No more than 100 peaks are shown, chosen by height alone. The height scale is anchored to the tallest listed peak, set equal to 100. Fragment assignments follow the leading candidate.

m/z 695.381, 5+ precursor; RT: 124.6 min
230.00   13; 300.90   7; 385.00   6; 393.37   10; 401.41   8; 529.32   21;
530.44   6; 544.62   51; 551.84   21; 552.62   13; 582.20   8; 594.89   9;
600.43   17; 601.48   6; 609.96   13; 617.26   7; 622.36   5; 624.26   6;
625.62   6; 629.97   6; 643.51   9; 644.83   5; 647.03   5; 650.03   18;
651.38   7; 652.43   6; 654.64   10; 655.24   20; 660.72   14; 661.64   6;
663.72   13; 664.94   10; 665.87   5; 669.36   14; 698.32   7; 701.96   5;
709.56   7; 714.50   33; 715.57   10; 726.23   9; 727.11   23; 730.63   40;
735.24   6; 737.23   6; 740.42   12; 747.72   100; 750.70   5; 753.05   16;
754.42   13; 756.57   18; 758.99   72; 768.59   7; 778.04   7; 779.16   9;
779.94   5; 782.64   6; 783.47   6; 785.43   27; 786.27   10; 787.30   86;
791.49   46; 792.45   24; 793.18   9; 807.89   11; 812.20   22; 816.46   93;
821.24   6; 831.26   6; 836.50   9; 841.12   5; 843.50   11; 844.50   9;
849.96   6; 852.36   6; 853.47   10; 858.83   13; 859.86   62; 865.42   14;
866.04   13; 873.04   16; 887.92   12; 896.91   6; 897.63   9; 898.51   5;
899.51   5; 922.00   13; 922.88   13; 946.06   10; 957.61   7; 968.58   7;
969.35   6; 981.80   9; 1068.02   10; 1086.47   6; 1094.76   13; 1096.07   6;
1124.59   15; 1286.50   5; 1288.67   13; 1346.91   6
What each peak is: y(3) +RIL = 401.41, y(4) +K = 529.32, y(5) +A = 600.43, y(6) +N = 714.50, y(7) +A = 785.43, y(7)²⁺ = 393.37, y(10)²⁺ +FGL = 551.84, y(12) +ED = 1346.91, y(16)²⁺ = 946.06, y(19)²⁺ +PEA = 1094.76, y(21)³⁺ +VF = 812.20, b(2) +DN = 230.00, b(7) = 754.42, b(11)²⁺ = 643.51, b(13)²⁺ +PE = 756.57, b(15)²⁺ +AF = 865.42, b(16)²⁺ +I = 922.00, b(19)³⁺ +HFE = 753.05, b(20)³⁺ +D = 791.49, b(6)-NH3 = 624.26, y(17)²⁺ or b(17)-H2O²⁺ = 981.80, y(4) 13C = 530.44, y(5) 13C = 601.48, y(6) 13C = 715.57, y(7) 13C = 786.27
Possible identities:
1. DNVIKAIREVFPEAFIHFEDFGLANAKRIL: 99%
Explained intensity: 25%; Bond coverage: 16 of 29; Observed mass: 3471.869 Da; Stretches of unproven order: D1-N2, V3-I7, R8-E9, V10-F11, P12-E13, H17-F18, F21-L23, R28-L30

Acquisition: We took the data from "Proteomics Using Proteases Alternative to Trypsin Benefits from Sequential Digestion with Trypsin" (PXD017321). The sample is from Schizosaccharomyces pombe OY26. Conditions of this sample: strain: oy26; material: whole cell lysate; extract: in-gel digest with AspN. enzyme=Asp-N. Fragmentation by CID; spectra measured on LTQ Orbitrap Elite. Fragments were measured at unit resolution, so match them within 0.5 m/z.